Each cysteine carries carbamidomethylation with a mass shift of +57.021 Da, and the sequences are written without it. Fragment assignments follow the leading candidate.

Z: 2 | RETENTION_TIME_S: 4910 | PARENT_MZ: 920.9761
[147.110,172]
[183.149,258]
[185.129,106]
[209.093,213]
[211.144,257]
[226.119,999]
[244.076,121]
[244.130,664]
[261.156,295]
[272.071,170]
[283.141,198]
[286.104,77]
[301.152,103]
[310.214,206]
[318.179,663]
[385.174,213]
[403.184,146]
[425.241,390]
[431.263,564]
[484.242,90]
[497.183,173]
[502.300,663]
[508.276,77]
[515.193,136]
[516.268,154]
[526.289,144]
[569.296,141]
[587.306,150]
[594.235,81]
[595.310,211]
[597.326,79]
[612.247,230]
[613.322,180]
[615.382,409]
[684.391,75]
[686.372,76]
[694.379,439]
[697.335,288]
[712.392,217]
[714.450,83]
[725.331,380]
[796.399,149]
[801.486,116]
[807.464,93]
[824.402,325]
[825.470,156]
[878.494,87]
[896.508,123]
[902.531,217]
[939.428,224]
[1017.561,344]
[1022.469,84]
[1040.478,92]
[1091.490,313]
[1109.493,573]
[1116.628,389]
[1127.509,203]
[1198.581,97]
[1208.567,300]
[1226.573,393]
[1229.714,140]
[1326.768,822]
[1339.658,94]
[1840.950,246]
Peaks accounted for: 261.156 = y2 +NK | 318.179 = y3 +G | 431.263 = y4 +L | 502.300 = y5 +A | 615.382 = y6 +I | 714.450 = y7 +V | 801.486 = y8 +S | 902.531 = y9 +T | 1017.561 = y10 +D | 1116.628 = y11 +V | 1229.714 = y12 +I | 1326.768 = y13 +P | 272.071 = b2 +[Gln->pyro-Glu]-QC | 515.193 = b4 +DK | 612.247 = b5 +P | 725.331 = b6 +I | 824.402 = b7 +V | 939.428 = b8 +D | 1040.478 = b9 +T | 1127.509 = b10 +S | 1226.573 = b11 +V | 1339.658 = b12 +I | 244.130 = y2-NH3 | 301.152 = y3-NH3 | 497.183 = b4-H2O | 594.235 = b5-H2O | 1022.469 = b9-H2O | 1109.493 = b10-H2O | 1208.567 = b11-H2O | 697.335 = b13-NH3(2+) | 244.076 = a2 | 1198.581 = a11 | 1840.950 = precursor | 183.149 = internal PI-CO | 185.129 = internal IA | 211.144 = internal PI | 310.214 = internal PIV | 403.184 = internal VDTS | 425.241 = internal PIVD | 526.289 = internal PIVDT | 613.322 = internal PIVDTS
Candidates, best first:
1. [Gln->pyro-Glu]-QCDKPIVDTSVIALGNK [99%]
Formula: C79H133N21O27S
Precursor error: -1.3 ppm
Intensity explained: 72%
Backbone bonds with an ion: 13 of 16
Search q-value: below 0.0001
Protein match: LIM zinc-binding domain-containing protein (g.16566, A0A1B6FL25)
Order not shown by the fragments: Q1-C2, D3-K4, N16-K17

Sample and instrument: Sample details: organism: Cuerna striata; material: spermatostyles (pooled from several males); extract: SDS-PAGE gel slice, in-gel tryptic digest; fraction: gel slice 3. The proteins had been digested by trypsin. The data come from Orbitrap Fusion Lumos.